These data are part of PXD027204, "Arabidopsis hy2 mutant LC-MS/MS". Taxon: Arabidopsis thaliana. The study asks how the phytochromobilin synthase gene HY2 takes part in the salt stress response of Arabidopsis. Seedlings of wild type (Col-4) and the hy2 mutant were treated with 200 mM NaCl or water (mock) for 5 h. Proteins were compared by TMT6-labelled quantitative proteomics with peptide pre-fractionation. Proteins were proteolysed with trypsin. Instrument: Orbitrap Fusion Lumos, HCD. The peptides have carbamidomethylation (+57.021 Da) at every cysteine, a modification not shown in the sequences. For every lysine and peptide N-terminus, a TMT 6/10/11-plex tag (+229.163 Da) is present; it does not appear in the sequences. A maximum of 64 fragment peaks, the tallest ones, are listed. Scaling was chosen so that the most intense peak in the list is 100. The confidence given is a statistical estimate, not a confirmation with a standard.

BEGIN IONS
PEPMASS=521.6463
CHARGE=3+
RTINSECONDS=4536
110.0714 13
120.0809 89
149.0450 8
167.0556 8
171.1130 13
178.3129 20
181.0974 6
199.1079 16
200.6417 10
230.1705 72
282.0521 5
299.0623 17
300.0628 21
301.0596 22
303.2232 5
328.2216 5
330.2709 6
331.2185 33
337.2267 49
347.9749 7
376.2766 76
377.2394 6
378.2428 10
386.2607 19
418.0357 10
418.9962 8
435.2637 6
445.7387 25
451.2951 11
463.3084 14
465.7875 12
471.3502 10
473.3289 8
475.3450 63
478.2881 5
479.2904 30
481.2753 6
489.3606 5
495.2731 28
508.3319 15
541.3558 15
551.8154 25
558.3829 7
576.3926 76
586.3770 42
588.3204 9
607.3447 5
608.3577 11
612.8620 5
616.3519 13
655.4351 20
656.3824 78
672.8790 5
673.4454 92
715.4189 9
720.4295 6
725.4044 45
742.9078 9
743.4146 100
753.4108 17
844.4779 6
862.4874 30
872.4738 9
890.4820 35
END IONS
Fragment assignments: 376.28 y1 +K | 475.35 y2 +V | 576.39 y3 +T | 673.45 y4 +P | 337.23 y4++ | 331.22 b1 +T | 541.36 b3 +PL | 656.38 b4 +D | 743.41 b5 +S | 890.48 b6 +F | 558.38 y3-H2O | 655.44 y4-H2O | 328.22 y4-H2O++ | 725.40 b5-H2O | 872.47 b6-H2O | 303.22 a1 | 715.42 a5 | 862.49 a6 | 171.11 int(PT-CO) | 181.10 int(PT-H2O) | 199.11 int(PT) | 120.08 immonium F | 230.17 intact tag
Plausible peptides: {"TPLDSFPTVK": "99%"}
Molecular formula: C67[13C]8H121N13[15N]2O20
Precursor mass error: +3.2 ppm
Intensity explained: 64%
Bonds covered: 8 of 9
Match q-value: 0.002
Stretches of unproven order: P2-L3